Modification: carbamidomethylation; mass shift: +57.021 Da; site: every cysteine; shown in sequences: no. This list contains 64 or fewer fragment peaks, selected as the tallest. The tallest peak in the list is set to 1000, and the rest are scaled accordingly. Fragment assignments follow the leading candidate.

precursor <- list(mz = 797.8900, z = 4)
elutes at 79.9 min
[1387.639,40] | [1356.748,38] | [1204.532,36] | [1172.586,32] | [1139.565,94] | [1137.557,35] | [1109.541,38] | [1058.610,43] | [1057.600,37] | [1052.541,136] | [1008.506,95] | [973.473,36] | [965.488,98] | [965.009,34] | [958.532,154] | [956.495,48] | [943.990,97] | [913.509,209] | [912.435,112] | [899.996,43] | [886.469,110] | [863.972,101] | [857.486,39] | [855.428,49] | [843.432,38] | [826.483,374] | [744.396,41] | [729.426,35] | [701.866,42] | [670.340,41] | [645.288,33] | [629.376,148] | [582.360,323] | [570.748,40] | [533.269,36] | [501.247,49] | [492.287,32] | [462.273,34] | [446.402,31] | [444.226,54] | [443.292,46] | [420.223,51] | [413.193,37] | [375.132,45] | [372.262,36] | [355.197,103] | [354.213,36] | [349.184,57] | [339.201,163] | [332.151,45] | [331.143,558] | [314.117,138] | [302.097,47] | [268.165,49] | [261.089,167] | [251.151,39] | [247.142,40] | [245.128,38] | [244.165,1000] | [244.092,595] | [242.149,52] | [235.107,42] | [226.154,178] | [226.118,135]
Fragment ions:
244.165: y2+
372.262: y3+
443.292: y4+
629.376: y5+
744.396: y6+
857.486: y7+
958.532: y8+
1057.600: y9+
1356.748: y12+
843.432: b8+
226.154: y2-H2O+
302.097: int(EDG)
501.247: int(DWAK)
1058.610: y9+ 13C
Best match: EEDAKAAKEAMEDGEIDGNKVTLDWAKPK (0.90)
Modified residues: none; Precursor error: -1.1 ppm; Matched intensity: 28%; Cleavages seen: 10 of 28; From protein: Nucleolin (NCL, P19338); Protein positions: 620-648; Taxon: Homo sapiens; Residues whose order the peaks leave open: E1-K8, E9-D17, G18-K20, P28-K29

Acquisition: Sample species: Homo sapiens. Fragmentation: HCD.